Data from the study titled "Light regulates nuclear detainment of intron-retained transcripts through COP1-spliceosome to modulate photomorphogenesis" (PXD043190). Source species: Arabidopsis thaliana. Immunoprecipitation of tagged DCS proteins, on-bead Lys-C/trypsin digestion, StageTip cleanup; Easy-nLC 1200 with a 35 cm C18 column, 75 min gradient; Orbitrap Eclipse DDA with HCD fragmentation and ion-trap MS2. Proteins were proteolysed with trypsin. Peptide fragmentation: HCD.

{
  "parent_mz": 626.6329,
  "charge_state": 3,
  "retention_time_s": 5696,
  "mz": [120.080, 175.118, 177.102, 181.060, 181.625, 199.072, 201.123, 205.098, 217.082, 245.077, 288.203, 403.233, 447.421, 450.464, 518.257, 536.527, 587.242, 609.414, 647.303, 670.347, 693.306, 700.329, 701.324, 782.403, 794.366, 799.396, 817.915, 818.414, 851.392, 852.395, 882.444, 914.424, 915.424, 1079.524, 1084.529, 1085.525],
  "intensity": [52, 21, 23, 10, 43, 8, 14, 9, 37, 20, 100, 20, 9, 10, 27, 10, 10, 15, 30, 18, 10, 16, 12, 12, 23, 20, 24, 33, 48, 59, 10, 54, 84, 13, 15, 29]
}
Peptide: DEADRLVDLGFEDDIR
Match confidence: very high
PTMs: none
Theoretical neutral mass: 1876.8803 Da
Error: -1.8 ppm
Precursor neutral mass: 1876.877 Da
Specificity: one end was not made by the enzyme
Order taken from the database: D1-E2, A3-R5
Fragment matches: imm(F) at 120.08, y1 at 175.12, internal GF-CO at 177.10, internal GF at 205.10, a2 at 217.08, b2 at 245.08, y2 at 288.20, y3 at 403.23, y4 at 518.26, b5 at 587.24, y5 at 647.30, b6 at 700.33, y6 at 794.37, b7 at 799.40, y7 at 851.39, b15++ at 852.40, b8 at 914.42, b10 at 1084.53